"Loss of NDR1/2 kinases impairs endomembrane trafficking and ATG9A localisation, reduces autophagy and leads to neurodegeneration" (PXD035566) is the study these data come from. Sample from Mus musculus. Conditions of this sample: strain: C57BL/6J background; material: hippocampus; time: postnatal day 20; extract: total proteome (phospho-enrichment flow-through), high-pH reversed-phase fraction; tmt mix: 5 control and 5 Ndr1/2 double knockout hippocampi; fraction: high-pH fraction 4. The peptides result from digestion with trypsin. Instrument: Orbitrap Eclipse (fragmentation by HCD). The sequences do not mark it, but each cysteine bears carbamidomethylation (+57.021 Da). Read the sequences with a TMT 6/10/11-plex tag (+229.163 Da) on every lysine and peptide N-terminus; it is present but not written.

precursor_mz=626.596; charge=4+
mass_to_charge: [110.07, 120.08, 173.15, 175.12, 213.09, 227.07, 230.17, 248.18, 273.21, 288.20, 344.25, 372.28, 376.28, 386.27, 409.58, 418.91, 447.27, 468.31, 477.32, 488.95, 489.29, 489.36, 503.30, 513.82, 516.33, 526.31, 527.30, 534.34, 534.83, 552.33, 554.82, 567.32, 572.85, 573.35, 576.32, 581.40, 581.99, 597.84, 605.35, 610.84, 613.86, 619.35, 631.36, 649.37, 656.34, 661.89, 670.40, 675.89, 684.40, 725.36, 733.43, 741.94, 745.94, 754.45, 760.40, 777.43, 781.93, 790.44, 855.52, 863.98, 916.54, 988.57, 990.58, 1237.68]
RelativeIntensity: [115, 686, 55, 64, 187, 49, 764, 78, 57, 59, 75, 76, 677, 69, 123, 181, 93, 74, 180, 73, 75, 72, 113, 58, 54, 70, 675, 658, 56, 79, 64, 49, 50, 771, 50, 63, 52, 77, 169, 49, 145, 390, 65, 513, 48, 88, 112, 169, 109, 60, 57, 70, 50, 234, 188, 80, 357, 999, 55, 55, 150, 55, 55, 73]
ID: RVIQEGRGELPDFQDGTK
Certainty: 0.99
Close rivals: nothing close
PTMs: only the fixed ones | Calculated mass: 2502.3596 Da | Explained intensity: 69% | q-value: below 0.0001 | Protein: AH receptor-interacting protein (Aip, O08915) | Organism: Mus musculus | Observed mass: 2502.355 Da
Explained peaks:
* 790.44 = b12++
* 230.17 = intact tag
* 120.08 = F immonium
* 376.28 = y1
* 527.30 = b12+++
* 534.34 = y3
* 649.37 = y4
* 619.35 = b9-NH3++
* 781.93 = b12-NH3++
* 760.40 = y5-NH3
* 213.09 = internal-PD
* 418.91 = b9+++
* 477.32 = y2
* 675.89 = b10-NH3++
* 684.40 = b10++
* 777.43 = y5
* 489.29 = b11+++ M+1
* 468.31 = b2-NH3
* 488.95 = b11+++
* 1237.68 = b9-NH3
* 526.31 = b7-NH3++
* 386.27 = b1
* 631.36 = y4-H2O
* 554.82 = b8-NH3++
* 581.40 = b3-NH3
* 534.83 = b7++
* 855.52 = b5
* 863.98 = b13++
* 516.33 = y3-H2O
* 576.32 = b13+++